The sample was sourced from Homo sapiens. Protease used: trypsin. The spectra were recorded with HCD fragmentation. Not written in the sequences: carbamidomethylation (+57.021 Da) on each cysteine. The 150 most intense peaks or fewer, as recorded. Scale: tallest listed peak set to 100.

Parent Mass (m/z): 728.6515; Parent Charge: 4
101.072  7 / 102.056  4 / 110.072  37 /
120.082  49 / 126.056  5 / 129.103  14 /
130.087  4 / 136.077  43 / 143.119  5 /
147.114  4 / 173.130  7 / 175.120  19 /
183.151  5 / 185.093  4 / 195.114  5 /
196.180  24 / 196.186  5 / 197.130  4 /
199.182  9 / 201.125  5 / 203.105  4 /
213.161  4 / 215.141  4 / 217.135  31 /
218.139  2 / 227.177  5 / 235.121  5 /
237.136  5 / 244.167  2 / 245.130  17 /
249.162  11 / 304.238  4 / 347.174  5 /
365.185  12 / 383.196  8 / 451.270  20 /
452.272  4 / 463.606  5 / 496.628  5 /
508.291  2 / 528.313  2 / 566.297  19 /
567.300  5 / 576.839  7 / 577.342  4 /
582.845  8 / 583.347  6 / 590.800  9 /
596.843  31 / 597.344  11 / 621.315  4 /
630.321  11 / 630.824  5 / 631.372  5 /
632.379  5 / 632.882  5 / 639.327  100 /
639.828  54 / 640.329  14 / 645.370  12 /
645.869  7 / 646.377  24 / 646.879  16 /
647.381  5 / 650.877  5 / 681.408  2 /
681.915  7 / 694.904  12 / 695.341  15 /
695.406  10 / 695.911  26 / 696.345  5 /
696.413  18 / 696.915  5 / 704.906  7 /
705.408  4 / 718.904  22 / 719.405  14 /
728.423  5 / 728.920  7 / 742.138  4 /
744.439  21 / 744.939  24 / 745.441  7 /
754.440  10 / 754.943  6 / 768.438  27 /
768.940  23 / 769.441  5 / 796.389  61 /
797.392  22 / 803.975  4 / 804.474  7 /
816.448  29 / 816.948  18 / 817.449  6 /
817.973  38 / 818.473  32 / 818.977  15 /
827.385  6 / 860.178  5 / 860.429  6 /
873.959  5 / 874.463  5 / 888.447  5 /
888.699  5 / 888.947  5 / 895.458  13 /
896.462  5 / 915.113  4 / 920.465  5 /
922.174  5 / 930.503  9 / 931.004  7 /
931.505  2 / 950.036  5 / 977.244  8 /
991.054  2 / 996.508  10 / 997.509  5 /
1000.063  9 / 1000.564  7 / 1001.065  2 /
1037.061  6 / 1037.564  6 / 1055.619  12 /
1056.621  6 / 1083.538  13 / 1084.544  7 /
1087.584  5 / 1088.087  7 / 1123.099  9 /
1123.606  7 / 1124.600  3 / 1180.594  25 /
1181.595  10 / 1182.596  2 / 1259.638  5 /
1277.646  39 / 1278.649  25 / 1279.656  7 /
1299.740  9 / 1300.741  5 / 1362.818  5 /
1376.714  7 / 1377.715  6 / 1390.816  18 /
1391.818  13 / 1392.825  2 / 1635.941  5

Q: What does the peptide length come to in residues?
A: 25 residues.

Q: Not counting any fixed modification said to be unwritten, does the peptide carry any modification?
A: No reportable modification.

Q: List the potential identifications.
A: FPPLNLQRPVHHVVPPSTVTEDYLR (prob. 0.99)

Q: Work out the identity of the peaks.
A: imm Q (101.072) | imm E (102.056) | imm H (110.072) | imm F (120.082) | imm Y (136.077) | int. TV-CO (173.130) | y1+ (175.120) | int. PS (185.093) | int. PP (195.114) | int. PV (197.130) | int. TV (201.125) | a2+ (217.135) | a2+ 13C (218.139) | int. VH (237.136) | b2+ (245.130) | int. PPST (383.196) | y3+ (451.270) | y3+ 13C (452.272) | y4+ (566.297) | y4+ 13C (567.300) | y10++ (590.800) | y11-H2O++ (630.321) | y11-H2O++ 13C (630.824) | y11++ (639.327) | y11++ 13C (639.828) | y11++ 13C2 (640.329) | y5+ (695.341) | y5+ 13C (696.345) | b12++ (718.904) | b12++ 13C (719.405) | b13++ (768.438) | b13++ 13C (768.940) | b13++ 13C2 (769.441) | y6+ (796.389) | y6+ 13C (797.392) | b14++ (817.973) | b14++ 13C (818.473) | b14++ 13C2 (818.977) | y7+ (895.458) | y7+ 13C (896.462) | y24+++ (922.174) | b17-NH3++ (950.036) | y8+ (996.508) | y8+ 13C (997.509) | b18-H2O++ (1000.063) | b18-H2O++ 13C (1000.564) | b18-H2O++ 13C2 (1001.065) | y9+ (1083.538) | y9+ 13C (1084.544) | y10+ (1180.594) | y10+ 13C (1181.595) | y10+ 13C2 (1182.596) | y11-H2O+ (1259.638) | y11+ (1277.646) | y11+ 13C (1278.649) | y11+ 13C2 (1279.656) | b11+ (1299.740) | b11+ 13C (1300.741) | y12+ (1376.714) | y12+ 13C (1377.715)

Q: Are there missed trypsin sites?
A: None.

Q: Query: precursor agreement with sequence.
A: From the calculated m/z, 728.6449, an error of +9.1 ppm follows.